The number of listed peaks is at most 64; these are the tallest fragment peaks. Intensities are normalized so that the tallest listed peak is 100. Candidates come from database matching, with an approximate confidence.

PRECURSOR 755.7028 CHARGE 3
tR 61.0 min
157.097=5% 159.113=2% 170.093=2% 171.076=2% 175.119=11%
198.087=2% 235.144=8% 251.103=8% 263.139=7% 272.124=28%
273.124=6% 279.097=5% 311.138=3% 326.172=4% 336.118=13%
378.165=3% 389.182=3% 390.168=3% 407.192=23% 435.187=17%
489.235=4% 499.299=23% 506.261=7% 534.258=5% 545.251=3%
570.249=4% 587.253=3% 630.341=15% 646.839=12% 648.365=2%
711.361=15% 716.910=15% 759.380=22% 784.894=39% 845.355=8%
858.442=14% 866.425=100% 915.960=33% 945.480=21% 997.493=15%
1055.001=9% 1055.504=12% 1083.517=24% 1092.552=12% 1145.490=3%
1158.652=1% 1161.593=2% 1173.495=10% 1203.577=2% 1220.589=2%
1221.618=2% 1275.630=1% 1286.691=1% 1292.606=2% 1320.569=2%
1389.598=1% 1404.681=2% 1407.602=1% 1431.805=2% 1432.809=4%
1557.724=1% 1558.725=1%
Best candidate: VGDYVYFENSSSNPYLVRR - 99%
PTMs: none
Elemental formula: C102H149N27O32
Mass error: +0.2 ppm
Cleavages seen: 9 of 18
Protein: Metastasis-associated protein MTA2 (Mta2, Q9R190)
Neutral mass: 2264.087 Da
Order not shown by the fragments: N9-R18
Matched peaks: 866.43 [y14^2] | 784.89 [y13^2] | 915.96 [y15^2] | 272.12 [b3] | 1083.52 [y18^2] | 407.19 [a4] | 435.19 [b4] | 997.49 [y16^2] | 711.36 [y12^2] | 336.12 [int(GDY)] | 1055.50 [y17^2 isotope] | 646.84 [y11^2] | 175.12 [y1] | 1055.00 [y17^2] | 235.14 [int(YV-28)] | 251.10 [int(DY-28)] | 263.14 [int(YV)] | 506.26 [a5] | 157.10 [b2] | 279.10 [int(DY)] | 534.26 [b5] | 311.14 [int(YF)] | 378.17 [int(DYV)] | 1161.59 [y10-17] | 1404.68 [y12-17]

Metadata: Species sampled: Mus musculus. The sample: material: nuclear extract; extract: GFP-trap immunoprecipitate. Enzyme used for proteolysis: trypsin. The fragmentation method was HCD, and the measurements were made on Q Exactive HF-X.